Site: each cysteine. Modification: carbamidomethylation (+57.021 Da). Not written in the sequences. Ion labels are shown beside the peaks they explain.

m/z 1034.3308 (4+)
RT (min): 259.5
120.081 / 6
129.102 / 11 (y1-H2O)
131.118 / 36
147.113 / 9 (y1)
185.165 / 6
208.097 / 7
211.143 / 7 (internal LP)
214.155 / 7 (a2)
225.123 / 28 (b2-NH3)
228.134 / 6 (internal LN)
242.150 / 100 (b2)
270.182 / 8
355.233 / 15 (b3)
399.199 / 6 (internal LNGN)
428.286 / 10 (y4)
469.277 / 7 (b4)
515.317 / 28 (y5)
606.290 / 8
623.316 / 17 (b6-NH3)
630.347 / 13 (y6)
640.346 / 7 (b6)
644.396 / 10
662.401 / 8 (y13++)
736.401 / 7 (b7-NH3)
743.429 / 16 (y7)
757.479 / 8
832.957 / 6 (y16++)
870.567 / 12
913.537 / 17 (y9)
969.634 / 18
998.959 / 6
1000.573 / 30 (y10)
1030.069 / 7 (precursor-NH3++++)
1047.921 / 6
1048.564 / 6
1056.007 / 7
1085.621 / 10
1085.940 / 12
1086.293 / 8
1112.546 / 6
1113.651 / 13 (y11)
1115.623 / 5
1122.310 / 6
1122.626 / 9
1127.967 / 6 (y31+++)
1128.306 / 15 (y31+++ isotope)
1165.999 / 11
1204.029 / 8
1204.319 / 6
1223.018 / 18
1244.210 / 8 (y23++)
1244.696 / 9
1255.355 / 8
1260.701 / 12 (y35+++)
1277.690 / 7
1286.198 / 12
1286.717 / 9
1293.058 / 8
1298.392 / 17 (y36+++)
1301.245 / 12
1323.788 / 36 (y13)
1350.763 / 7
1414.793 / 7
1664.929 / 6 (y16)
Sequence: LQLNGNLQLELAQVLAQERPKLPEDPLLSGLLDSPALK 0.90
Calculated mass: 4133.3100 Da
Explained intensity: 60%
Bond coverage: 16 of 37
Protein: Fatty acid synthase (FASN, P49327)
Organism: Homo sapiens
Measured neutral mass: 4133.294 Da
Order not fixed by the main ion series: L1-Q2, G5-N6, Q8-L15, A16-L22, P23-D25, P26-L27, G30-L31, P35-L37

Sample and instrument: Sample species: Homo sapiens. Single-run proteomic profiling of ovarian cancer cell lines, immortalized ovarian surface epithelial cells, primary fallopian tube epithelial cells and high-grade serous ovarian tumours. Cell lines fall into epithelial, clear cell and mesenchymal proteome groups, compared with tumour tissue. Recorded for this sample: material: cell line; strain: PEO1. For digestion, trypsin was used. Acquired with HCD fragmentation.